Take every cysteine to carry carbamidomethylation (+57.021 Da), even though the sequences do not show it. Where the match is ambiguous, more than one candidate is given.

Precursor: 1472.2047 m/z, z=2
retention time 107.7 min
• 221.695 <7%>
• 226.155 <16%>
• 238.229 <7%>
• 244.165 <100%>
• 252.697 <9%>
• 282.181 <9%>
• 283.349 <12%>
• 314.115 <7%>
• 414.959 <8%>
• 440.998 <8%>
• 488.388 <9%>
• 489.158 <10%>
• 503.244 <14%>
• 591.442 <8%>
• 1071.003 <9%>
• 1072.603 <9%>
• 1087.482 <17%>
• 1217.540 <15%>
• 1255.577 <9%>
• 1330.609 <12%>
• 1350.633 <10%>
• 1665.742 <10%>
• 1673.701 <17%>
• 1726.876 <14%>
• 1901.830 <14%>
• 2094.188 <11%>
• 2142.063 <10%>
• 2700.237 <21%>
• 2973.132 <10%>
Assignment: VSILEDAALDSFHSQISQQAANDSGDPK
Reliability: tentative
Neutral mass: 2942.395 Da
Identified fragments:
- 244.165: y(2)
- 2700.237: b(26)
- 226.155: y(2)-H2O
- 1217.540: y(12)
- 503.244: y(5)
- 1726.876: b(16)
- 1330.609: y(13)
- 1350.633: b(26)^2+
- 1665.742: y(16)-NH3
- 1255.577: b(24)-H2O^2+
- 282.181: b(3)-H2O

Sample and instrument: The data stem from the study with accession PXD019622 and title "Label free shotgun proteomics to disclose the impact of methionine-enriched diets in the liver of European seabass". Taxon: Dicentrarchus labrax. Recorded for this sample: material: liver; time: 85 days of feeding. Digestion protease: trypsin. The instrument was Q Exactive.